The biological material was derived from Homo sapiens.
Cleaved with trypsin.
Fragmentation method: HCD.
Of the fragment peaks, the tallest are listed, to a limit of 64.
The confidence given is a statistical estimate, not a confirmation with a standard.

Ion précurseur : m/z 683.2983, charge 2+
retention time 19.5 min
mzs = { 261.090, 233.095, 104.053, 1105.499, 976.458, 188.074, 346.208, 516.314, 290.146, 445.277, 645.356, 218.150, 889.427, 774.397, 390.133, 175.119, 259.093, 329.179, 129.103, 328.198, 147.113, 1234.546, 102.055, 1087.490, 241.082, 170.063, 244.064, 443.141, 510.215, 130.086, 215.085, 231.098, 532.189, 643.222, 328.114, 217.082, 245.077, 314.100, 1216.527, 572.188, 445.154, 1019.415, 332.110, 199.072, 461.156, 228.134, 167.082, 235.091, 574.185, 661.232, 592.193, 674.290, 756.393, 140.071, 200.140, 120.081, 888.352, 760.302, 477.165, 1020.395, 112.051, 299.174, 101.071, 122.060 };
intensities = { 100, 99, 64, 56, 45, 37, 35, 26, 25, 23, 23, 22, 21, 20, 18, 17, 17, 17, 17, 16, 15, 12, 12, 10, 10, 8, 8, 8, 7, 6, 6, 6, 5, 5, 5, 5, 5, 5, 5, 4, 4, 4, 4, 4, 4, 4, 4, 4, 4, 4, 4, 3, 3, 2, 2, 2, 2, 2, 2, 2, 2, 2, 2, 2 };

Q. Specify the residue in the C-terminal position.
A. Lysine, symbol K.

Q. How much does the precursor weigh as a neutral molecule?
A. Applying (m/z − 1.00728) × 2 yields 1364.582 Da.

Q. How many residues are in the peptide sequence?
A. 12 residues long.

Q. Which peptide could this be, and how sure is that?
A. MEESDEEAVQAK (firm, 99%)

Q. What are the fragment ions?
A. 147.11 y_1, 218.15 y_2, 346.21 y_3, 445.28 y_4, 516.31 y_5, 645.36 y_6, 774.40 y_7, 889.43 y_8, 976.46 y_9, 1105.50 y_10, 1234.55 y_11, 261.09 b_2, 390.13 b_3, 477.17 b_4, 592.19 b_5, 129.10 y_1-H2O, 130.09 y_1-NH3, 200.14 y_2-H2O, 328.20 y_3-H2O, 329.18 y_3-NH3, 756.39 y_7-H2O, 1087.49 y_10-H2O, 1216.53 y_11-H2O, 574.19 b_5-H2O, 233.10 a_2, 674.29 precursor-H2O^2, 199.07 int(ES-H2O), 217.08 int(ES), 228.13 int(VQ), 231.10 int(EE-CO), 241.08 int(EE-H2O), 245.08 int(DE), 259.09 int(EE), 299.17 int(AVQ), 314.10 int(ESD-H2O), 332.11 int(ESD), 445.15 int(DEEA), 101.07 Q immonium, 102.06 E immonium, 104.05 M immonium

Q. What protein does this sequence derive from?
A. Lysine-specific demethylase 2A (KDM2A, Q9Y2K7), residues 689 to 700.